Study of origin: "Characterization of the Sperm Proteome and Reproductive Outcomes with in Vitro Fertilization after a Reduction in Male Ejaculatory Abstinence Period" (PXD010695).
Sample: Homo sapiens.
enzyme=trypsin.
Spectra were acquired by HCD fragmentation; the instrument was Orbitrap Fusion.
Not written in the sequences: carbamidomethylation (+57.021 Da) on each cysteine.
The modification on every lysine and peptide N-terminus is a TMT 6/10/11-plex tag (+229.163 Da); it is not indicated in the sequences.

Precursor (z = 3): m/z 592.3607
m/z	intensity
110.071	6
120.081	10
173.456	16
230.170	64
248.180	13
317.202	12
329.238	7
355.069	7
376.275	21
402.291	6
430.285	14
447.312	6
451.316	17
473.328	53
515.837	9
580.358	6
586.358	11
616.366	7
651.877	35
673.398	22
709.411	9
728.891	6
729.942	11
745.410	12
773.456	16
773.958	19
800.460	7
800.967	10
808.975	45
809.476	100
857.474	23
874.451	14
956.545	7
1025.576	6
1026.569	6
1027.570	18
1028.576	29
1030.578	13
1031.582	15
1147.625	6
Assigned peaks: {"tag ion": 230.170, "y2": 473.328, "b7^2+": 651.877, "y7^2+": 673.398, "y1": 376.275, "y4^2+": 451.316, "b5": 874.451, "b2": 430.285, "b1": 317.202, "b4": 745.410, "y8^2+": 729.942, "parent-H2O^3+": 586.358, "y5^2+": 515.837, "b3": 616.366, "y6^2+": 580.358, "a2": 402.291}
Interpretation: SIWEEAKPK (0.99)
Modifications: only the fixed ones; Monoisotopic mass: 1774.0598 Da; Explained intensity: 44%; Cleavages seen: 7 of 8; Protein match: Intraflagellar transport protein 172 homolog (IFT172, Q9UG01); Order taken from the database: A6-K7